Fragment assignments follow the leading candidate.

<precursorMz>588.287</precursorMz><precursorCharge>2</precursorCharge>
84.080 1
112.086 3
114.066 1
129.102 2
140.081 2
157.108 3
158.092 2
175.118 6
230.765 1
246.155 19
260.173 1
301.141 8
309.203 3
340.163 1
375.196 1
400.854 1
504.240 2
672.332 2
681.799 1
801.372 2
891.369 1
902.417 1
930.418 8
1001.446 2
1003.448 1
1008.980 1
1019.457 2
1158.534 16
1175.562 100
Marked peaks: 84.080 immonium K-17; 112.086 immonium R-17; 157.108 y1-18; 158.092 y1-17; 175.118 y1; 246.155 y2; 375.196 y3; 504.240 y4; 672.332 b5; 801.372 b6; 891.369 y7; 902.417 a7; 930.418 b7; 1001.446 b8; 1019.457 y8; 1175.562 prec
Shortlist:
- RKEEEEEAR (prob. 99%)
Mods: none | Bond coverage: 6 of 8 | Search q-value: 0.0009 | Residues whose order the peaks leave open: none

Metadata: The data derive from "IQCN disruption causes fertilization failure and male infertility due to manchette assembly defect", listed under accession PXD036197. Sample organism: Mus musculus. Digestion protease: trypsin. The measurements were made on Q Exactive HF. Peaks come from MaxQuant's processed lists, in which most multiply charged fragments are given as 1+.